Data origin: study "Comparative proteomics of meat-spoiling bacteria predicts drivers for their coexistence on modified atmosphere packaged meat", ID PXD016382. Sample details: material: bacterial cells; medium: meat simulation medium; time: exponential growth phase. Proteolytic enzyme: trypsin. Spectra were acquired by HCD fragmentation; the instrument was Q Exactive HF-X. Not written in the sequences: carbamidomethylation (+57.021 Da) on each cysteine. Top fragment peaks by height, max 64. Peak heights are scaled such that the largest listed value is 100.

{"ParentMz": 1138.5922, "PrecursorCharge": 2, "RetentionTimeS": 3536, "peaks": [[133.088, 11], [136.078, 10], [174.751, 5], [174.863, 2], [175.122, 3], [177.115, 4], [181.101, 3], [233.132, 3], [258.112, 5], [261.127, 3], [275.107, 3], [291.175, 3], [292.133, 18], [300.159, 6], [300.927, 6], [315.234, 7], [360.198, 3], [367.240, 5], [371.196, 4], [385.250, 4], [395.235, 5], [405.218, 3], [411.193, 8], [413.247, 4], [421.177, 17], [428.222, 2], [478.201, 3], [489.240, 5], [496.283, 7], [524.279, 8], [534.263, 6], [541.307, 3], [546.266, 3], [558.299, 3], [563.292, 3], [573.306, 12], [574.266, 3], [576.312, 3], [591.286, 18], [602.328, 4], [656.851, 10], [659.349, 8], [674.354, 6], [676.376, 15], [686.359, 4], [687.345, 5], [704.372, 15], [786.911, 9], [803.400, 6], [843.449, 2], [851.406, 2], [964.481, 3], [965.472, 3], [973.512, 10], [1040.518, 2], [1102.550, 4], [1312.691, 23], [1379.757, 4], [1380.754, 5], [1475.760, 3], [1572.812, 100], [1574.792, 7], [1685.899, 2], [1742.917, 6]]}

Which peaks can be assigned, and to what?
y14 1572.812
y12 1312.691
b5 591.286
b2 292.133
b3 421.177
a6 676.376
b6 704.372
y5 573.306
y12^2 656.851
immonium Y 136.078
y9 973.512
y14^2 786.911
y7 803.400
y16 1742.917
b4 534.263
int. ELG 300.159
y6 674.354
int. QE 258.112
b6-NH3 687.345
y10 1102.550
int. ELGI 413.247
int. QEL 371.196
b6-H2O 686.359
a5 563.292
int. PY-CO 233.132
b8 964.481
y13 1475.760
int. PY 261.127
b2-NH3 275.107
y3 405.218
y1 175.122
y15^2 843.449
y15 1685.899
int. QELG 428.222

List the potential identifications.
YQELGIPYPLEGIETPATER, probability 0.99

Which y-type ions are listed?
y1, y3, y5, y6, y7, y9, y10, y12, y13, y14, y15 and y16.